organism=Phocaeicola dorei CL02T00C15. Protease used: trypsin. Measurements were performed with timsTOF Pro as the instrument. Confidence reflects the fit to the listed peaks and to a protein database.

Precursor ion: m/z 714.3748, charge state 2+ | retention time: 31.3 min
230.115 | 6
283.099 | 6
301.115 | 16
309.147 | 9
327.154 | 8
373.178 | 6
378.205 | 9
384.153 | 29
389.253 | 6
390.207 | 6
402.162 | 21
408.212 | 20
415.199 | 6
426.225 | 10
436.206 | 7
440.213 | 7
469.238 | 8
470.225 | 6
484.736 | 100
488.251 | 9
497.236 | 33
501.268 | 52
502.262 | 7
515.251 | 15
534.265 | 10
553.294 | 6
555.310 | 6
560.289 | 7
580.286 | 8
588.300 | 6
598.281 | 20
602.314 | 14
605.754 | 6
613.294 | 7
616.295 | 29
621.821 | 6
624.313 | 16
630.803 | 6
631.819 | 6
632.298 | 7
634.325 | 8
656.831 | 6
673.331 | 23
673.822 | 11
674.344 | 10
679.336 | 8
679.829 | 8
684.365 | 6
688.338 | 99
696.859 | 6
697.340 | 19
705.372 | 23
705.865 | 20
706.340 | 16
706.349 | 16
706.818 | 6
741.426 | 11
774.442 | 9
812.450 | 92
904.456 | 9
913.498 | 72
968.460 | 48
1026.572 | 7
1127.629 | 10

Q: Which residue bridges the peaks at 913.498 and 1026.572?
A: Between the peaks lies a gap of 113.074, matching leucine or isoleucine (L/I), for which the residue mass is 113.084.

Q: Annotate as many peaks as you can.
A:
| m/z | ion |
|---|---|
| 501.268 | y4+ |
| 602.314 | y5+ |
| 812.450 | y7+ |
| 913.498 | y8+ |
| 1026.572 | y9+ |
| 1127.629 | y10+ |
| 301.115 | b3+ |
| 402.162 | b4+ |
| 515.251 | b5+ |
| 616.295 | b6+ |
| 555.310 | y10-H2O++ |
| 384.153 | b4-H2O+ |
| 497.236 | b5-H2O+ |
| 598.281 | b6-H2O+ |
| 588.300 | a6+ |
| 705.372 | parent-H2O++ |
| 705.865 | parent-NH3++ |
| 230.115 | int(QT) |

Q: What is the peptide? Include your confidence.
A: DGQTITPITPEQK - 99%

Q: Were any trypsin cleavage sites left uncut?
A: The peptide contains none.

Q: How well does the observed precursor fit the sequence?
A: A theoretical m/z of 714.3725 puts the error at +3.3 ppm.